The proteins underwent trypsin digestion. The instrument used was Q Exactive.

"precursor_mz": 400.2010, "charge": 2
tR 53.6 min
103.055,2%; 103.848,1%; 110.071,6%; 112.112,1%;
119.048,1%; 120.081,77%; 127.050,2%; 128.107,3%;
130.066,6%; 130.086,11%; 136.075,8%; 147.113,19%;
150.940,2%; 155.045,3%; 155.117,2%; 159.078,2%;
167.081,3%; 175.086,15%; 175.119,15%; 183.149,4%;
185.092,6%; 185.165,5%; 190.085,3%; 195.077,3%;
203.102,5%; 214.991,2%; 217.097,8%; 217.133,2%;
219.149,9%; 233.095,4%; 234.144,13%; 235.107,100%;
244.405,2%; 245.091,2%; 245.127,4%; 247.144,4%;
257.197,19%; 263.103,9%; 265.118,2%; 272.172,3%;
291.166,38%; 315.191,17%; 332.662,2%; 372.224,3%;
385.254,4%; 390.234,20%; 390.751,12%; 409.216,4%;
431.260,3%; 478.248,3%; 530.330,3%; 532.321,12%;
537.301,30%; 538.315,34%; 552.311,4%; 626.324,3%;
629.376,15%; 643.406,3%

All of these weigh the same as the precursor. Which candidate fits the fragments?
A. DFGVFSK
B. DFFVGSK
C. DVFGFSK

Choice B (DFFVGSK). b and y ions matched to peaks: 4 for A, 6 for B and 2 for C.

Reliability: very strong
Annotation:
m/z 120.081: Imm-F
m/z 130.086: y1-NH3
m/z 147.113: y1
m/z 219.149: internal FV-CO
m/z 234.144: y2
m/z 235.107: a2
m/z 245.091: b2-H2O
m/z 247.144: internal FV
m/z 263.103: b2
m/z 291.166: y3
m/z 372.224: y4-H2O
m/z 390.234: y4
m/z 537.301: y5